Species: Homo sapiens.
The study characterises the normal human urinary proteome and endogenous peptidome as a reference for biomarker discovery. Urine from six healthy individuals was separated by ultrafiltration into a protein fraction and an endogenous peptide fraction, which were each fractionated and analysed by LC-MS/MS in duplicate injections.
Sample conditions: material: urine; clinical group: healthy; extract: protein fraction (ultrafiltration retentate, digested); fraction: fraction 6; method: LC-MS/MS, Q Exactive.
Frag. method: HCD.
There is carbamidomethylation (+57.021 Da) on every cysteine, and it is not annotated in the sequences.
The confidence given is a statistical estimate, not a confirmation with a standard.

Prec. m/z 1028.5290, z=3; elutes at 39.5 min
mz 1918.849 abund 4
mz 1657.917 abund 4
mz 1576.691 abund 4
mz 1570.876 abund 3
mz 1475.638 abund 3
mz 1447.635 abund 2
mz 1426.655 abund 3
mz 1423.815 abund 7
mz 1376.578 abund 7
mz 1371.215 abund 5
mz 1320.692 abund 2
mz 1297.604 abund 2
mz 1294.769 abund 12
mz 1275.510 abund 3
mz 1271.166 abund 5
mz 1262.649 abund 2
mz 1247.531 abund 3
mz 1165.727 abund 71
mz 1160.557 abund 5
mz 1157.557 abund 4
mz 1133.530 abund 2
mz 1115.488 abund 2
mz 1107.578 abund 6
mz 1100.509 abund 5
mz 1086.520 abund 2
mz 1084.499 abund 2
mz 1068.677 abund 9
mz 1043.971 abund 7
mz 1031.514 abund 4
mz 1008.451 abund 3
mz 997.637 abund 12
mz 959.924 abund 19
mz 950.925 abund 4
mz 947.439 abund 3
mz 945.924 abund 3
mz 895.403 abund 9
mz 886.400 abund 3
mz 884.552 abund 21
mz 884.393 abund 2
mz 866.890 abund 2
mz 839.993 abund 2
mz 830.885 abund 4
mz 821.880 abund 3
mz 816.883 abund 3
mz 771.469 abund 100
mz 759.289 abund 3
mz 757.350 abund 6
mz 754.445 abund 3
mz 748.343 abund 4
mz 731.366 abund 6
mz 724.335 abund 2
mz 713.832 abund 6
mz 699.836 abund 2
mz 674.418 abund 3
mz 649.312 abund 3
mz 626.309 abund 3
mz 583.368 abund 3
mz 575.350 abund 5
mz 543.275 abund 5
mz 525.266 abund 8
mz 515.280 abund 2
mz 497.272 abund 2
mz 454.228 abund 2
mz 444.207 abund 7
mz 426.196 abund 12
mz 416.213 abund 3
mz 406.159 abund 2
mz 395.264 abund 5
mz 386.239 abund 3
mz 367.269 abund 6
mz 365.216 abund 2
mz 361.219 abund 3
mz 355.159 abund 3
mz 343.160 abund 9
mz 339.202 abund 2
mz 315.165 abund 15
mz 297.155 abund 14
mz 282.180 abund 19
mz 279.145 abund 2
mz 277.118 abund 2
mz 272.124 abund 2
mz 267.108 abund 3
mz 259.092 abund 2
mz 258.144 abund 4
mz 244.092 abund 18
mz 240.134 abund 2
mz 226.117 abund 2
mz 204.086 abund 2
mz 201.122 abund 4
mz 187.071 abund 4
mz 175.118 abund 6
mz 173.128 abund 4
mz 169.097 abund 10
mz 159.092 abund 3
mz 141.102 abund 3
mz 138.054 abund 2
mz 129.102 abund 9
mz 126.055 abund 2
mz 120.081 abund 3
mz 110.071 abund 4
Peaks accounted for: y1 = 175.118, y3 = 361.219, y5 = 575.350, y6 = 674.418, y7 = 771.469, y7(2+) = 386.239, y8 = 884.552, y9 = 997.637, y10 = 1068.677, y11 = 1165.727, y11(2+) = 583.368, y12 = 1294.769, y13 = 1423.815, y14 = 1570.876, y15 = 1657.917, y23(2+) = 1320.692, y24(2+) = 1371.215, b2 = 187.071, b3 = 244.092, b4 = 343.160, b5 = 444.207, b6 = 543.275, b10 = 1031.514, b11 = 1160.557, b12(2+) = 649.312, b13 = 1426.655, b13(2+) = 713.832, b14(2+) = 757.350, b15(2+) = 830.885, b16(2+) = 895.403, b17 = 1918.849, b17(2+) = 959.924, b18(2+) = 1008.451, b19(2+) = 1043.971, b20(2+) = 1100.509, y7-NH3 = 754.445, y22-NH3(2+) = 1262.649, b5-H2O = 426.196, b6-H2O = 525.266, b7-H2O = 626.309, b14-H2O(2+) = 748.343, b15-H2O(2+) = 821.880, b16-H2O(2+) = 886.400, b17-H2O(2+) = 950.925, a4 = 315.165, a5 = 416.213, a6 = 515.280, internal PA-CO = 141.102, internal PA = 169.097, internal VT-CO = 173.128, internal VT = 201.122, internal GVT-H2O = 240.134, internal GVT = 258.144, internal EE = 259.092, internal EH = 267.108, internal DGV = 272.124, internal FE = 277.118, internal PAL = 282.180, internal PALI = 395.264, internal FEE = 406.159, imm. H = 110.071, imm. F = 120.081
Proposed sequence: ADGVTVTCKVEHESFEEPALIPVTLSVR (prob. 99%)
Modified residues: only the fixed ones | Molecular formula: C135H219N35O45S | Cleavages seen: 21 of 27 | Protein match: Nectin-2 (NECTIN2, Q92692) | Protein positions: 231-258 | Residues the ladder does not order: A1-D2, T7-V10, T24-L25, S26-V27